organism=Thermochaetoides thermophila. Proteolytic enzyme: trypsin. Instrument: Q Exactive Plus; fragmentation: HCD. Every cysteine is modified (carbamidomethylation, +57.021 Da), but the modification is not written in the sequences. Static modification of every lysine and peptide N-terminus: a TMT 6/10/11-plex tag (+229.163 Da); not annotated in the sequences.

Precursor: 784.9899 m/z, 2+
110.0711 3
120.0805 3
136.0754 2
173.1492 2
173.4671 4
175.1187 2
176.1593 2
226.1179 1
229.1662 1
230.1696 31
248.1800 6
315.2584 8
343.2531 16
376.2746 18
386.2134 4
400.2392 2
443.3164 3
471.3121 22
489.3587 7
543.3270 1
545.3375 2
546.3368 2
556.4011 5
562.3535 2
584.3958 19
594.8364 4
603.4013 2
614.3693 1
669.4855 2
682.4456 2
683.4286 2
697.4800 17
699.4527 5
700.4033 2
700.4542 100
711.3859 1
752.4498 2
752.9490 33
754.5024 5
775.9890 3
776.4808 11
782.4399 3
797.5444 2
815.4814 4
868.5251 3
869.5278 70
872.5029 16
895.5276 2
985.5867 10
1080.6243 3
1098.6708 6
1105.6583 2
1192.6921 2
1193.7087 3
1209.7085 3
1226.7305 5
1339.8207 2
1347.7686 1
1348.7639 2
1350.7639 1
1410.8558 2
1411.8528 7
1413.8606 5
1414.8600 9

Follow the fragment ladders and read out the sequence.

From precursor m/z 784.9899 and charge 2+, the neutral mass comes to 1567.965 Da.

The y ions, taken from the C-terminus, build up from water plus a proton (19.018):
y1 376.2746: +357.2568 = K(+229.16)
y2 489.3587: +113.0841 = L/I
y3 603.4013: +114.0426 = N
y4 700.4542: +97.0529 = P
y5 815.4814: +115.0272 = D
y6 872.5029: +57.0215 = G
y7 985.5867: +113.0838 = L/I
y8 1098.6708: +113.0841 = L/I
y9 1226.7305: +128.0597 = Q
Spacing between the final y ion and MH+: 342.24 = L/I with the terminal +229.16

From the N-terminus, the b series, with one proton (1.007) as its origin:
b1 343.2531: +342.2458 = L/I with the terminal +229.16
b2 471.3121: +128.0590 = Q
b3 584.3958: +113.0837 = L/I
b4 697.4800: +113.0842 = L/I
b5 754.5024: +57.0224 = G
b6 869.5278: +115.0254 = D
b8 1080.6243: +211.0965 = possibly N + P
b9 1193.7087: +113.0844 = L/I
Difference between MH+ less water and the last b ion: 357.25 = K(+229.16)

The assignment is LQLLGDPNLK, and calculation gives its mass as 1567.970 Da. Note that the steps do not separate L from I.

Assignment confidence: 0.99
Annotation: 230.1696: tag ion, 315.2584: a1, 343.2531: b1, 376.2746: y1, 443.3164: a2, 471.3121: b2, 489.3587: y2, 556.4011: a3, 584.3958: b3, 603.4013: y3, 669.4855: a4, 682.4456: y4-H2O, 683.4286: y4-NH3, 697.4800: b4, 700.4542: y4, 754.5024: b5, 775.9890: p-H2O^2+, 776.4808: p-NH3^2+, 815.4814: y5, 869.5278: b6, 872.5029: y6, 985.5867: y7, 1080.6243: b8, 1098.6708: y8, 1193.7087: b9, 1209.7085: y9-NH3, 1226.7305: y9